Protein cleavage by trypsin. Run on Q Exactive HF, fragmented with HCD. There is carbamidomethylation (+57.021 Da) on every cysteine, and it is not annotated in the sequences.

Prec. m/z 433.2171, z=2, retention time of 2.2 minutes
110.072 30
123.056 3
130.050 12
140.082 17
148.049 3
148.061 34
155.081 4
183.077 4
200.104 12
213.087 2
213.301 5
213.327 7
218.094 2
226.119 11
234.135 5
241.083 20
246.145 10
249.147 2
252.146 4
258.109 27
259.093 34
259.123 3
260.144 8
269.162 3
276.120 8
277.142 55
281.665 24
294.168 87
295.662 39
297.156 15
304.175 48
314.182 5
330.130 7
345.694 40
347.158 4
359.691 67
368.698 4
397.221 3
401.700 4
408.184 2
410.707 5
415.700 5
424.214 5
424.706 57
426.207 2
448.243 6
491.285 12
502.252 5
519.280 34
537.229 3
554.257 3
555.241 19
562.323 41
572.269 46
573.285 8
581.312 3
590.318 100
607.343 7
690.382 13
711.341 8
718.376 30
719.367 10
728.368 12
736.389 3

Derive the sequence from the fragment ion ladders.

For precursor m/z 433.2171 and charge 2+: neutral mass 864.420 Da.

For the y series, read from the C-terminus and start from water plus a proton (19.018):
y1 148.061: +129.043 = E
y2 276.120: +128.059 = Q
y3 347.158: +71.038 = A
y ion 572.269: +225.111 = a gap (could be P + Q, in either order)
y ion 728.368: +156.099 = R
End of the y ladder to MH+: 137.06 = H

b series from the N-terminal end, starting value H+ (1.007):
b2 294.168: +293.161 = a gap (could be H + R, in either order)
b4 448.243: +154.075 = a gap (could be G + P, in either order)
b5 519.280: +71.037 = A
b6 590.318: +71.038 = A
b7 718.376: +128.058 = Q
MH+ minus water minus the last b ion: 129.04 = E

The steps fix HR(154.075 Da)AAQE, where a mass stands for residues that they leave open.

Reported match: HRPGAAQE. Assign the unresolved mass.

154.075: PG, 154.074 by calculation
Peptide mass: 864.420 Da (calculated).

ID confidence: very strong
Assigned peaks: y1 = 148.061; y2 = 276.120; y3 = 347.158; y6 = 572.269; y7 = 728.368; b2 = 294.168; b4 = 448.243; b5 = 519.280; b5^2 = 260.144; b6 = 590.318; b6^2 = 295.662; b7 = 718.376; b7^2 = 359.691; y1-H2O = 130.050; y2-H2O = 258.109; y2-NH3 = 259.093; y3-NH3 = 330.130; y6-H2O = 554.257; y6-NH3 = 555.241; y7-NH3 = 711.341; b2-NH3 = 277.142; b5-NH3 = 502.252; b6-NH3 = 573.285; a5 = 491.285; a6 = 562.323; a7 = 690.382; prec-H2O^2 = 424.214; prec-NH3^2 = 424.706; internal PG = 155.081; internal AQ = 200.104; internal PGA = 226.119; internal PGAA = 297.156; imm(H) = 110.072